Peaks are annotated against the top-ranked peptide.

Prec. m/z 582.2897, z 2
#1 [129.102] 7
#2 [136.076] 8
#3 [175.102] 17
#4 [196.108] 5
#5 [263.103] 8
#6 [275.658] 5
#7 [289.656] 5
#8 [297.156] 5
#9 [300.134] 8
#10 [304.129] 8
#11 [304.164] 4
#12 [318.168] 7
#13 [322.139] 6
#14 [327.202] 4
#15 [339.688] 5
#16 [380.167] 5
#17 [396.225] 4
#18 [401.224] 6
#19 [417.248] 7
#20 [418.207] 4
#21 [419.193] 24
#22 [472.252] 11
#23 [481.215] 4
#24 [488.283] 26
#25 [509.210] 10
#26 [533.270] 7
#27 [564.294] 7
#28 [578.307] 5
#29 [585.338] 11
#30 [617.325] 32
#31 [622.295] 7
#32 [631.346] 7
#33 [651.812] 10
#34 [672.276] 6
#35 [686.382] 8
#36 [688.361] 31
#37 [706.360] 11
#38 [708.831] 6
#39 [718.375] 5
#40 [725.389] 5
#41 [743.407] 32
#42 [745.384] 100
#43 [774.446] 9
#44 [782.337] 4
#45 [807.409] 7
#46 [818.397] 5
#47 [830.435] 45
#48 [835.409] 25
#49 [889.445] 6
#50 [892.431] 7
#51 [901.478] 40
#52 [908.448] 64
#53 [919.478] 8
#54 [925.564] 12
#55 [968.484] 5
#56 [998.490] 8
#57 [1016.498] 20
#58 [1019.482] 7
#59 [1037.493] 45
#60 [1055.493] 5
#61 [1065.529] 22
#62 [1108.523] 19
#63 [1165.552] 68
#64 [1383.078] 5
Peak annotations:
m/z 304.164: y2+
m/z 472.252: y4+
m/z 585.338: y5+
m/z 686.382: y6+
m/z 743.407: y7+
m/z 830.435: y8+
m/z 901.478: y9+
m/z 1016.498: y10+
m/z 263.103: b2+
m/z 725.389: y7-H2O+
m/z 998.490: y10-H2O+
Best match: FDASGTLAPER
Reliability: 99%
Close rivals: none found
Mods: none; Elemental formula: C50H78N14O18; Mass error: +2.6 ppm; Bonds covered: 8 of 10; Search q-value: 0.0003; Species: Mus musculus; Observed mass: 1162.565 Da; Termini: one end was not made by the enzyme; Order taken from the database: A8-P9, E10-R11

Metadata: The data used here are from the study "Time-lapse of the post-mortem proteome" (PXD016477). Material from Mus musculus was analysed. Experimental condition: strain: CBB6F1; material: mandible (dentary); genotype: wild type; treatment: post-mortem at 21 °C; time: 24 h post-mortem. Proteins were cut into peptides with trypsin. Measurements were performed with Q Exactive as the instrument.